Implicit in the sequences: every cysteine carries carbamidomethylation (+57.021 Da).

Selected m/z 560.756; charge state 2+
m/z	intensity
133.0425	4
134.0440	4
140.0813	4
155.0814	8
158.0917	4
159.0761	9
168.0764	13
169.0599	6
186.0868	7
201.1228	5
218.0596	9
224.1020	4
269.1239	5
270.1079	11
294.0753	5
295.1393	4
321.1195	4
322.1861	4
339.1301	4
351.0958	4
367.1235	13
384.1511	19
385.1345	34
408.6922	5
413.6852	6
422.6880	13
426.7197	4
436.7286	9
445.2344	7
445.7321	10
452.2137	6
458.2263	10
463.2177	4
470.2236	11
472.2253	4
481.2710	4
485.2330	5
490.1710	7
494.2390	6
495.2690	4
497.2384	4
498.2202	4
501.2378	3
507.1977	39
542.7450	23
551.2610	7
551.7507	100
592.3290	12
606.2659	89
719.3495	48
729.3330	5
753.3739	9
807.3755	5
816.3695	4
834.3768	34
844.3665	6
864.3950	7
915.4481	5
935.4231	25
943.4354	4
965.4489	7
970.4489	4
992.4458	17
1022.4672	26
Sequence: QGTDIVRGCD - 99%
Modified residues: only the fixed ones; Elemental formula: C43H73N15O18S; Explained intensity: 66%; Bond coverage: 9 of 9; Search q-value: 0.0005; Protein: ADAMTS-like protein 2 (Adamtsl2, Q7TSK7); Residues: 888-897; Organism: Mus musculus; Precursor neutral mass: 1119.497 Da
Ion assignments:
precursor-H2O 2+ 551.75
y5 606.27
y6 719.35
y4 507.20
y7 834.38
b4-NH3 385.13
y8 935.42
b4-H2O 384.15
y9 992.45
b2-H2O 168.08
b3-NH3 270.11
internal-GT 159.08
internal-GC 218.06
b2 186.09
y4-NH3 490.17
b9 2+ 494.24
b2-NH3 169.06
y2 294.08
b3-H2O 269.12
b9-H2O 2+ 485.23
b5-H2O 497.24
C(cam) immonium 133.04
b9-NH3 970.45
y7-H2O 816.37
y1 134.04
a2 158.09
y3 351.10
b5-NH3 498.22

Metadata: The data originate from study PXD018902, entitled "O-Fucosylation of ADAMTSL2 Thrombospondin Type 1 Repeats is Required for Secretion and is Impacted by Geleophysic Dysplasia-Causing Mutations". The material is from Mus musculus. Proteolysis was carried out with chymotrypsin. The spectra come from Q Exactive, and fragmentation was by HCD.